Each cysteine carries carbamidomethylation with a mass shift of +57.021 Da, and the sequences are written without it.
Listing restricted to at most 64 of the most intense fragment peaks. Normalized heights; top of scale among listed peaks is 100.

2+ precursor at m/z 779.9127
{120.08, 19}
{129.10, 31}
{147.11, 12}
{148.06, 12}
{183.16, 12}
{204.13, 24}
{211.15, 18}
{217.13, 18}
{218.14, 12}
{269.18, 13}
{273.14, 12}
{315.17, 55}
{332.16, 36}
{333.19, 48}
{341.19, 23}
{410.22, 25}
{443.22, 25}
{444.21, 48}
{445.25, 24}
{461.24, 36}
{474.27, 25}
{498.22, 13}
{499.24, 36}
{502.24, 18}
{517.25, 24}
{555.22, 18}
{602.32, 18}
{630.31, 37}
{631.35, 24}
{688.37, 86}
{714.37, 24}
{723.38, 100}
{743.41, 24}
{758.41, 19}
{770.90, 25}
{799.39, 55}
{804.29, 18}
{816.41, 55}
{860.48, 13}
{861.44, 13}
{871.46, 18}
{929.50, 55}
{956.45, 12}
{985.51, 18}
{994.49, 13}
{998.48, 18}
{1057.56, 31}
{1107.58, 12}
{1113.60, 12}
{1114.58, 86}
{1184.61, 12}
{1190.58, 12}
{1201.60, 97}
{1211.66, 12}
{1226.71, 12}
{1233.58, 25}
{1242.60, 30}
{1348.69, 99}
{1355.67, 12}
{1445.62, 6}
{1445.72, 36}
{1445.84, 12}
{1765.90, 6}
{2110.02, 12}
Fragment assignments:
- 147.11: y1+ +K
- 204.13: y2+ +G
- 461.24: y4+ +QE
- 631.35: y6+ +GL
- 688.37: y7+ +G
- 816.41: y8+ +Q
- 929.50: y9+ +I
- 1057.56: y10+ +Q
- 1114.58: y11+ +G
- 1201.60: y12+ +S
- 1348.69: y13+ +F
- 1445.72: y14+ +P
- 723.38: y14++
- 211.15: b2+ +IP
- 445.25: b4+ +FS
- 630.31: b6+ +GQ
- 743.41: b7+ +I
- 871.46: b8+ +Q
- 985.51: b10+ +GG
- 129.10: y1-H2O+
- 315.17: y3-H2O+
- 443.22: y4-H2O+
- 444.21: y4-NH3+
- 799.39: y8-NH3+
- 1184.61: y12-NH3+
- 714.37: y14-H2O++
- 770.90: precursor-H2O++
- 332.16: int PFS
- 120.08: imm. F
Peptide call: IPFSGQIQGGLQEGK, confident, 99%
Calculated monoisotopic mass: 1557.8151 Da | Error: -2.7 ppm | Matched intensity: 67% | Bonds covered: 13 of 14 | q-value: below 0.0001 | Stretches of unproven order: Q12-E13

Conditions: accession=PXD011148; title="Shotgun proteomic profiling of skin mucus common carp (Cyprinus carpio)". Sample species: Cyprinus carpio. Experimental condition: material: skin mucus; treatment: Ichthyophthirius multifiliis exposure by cohabitation; time: 1 day post-exposure; group: exposed 1 day. The protein sample was treated with trypsin for digestion. The measurements were made on TripleTOF 5600.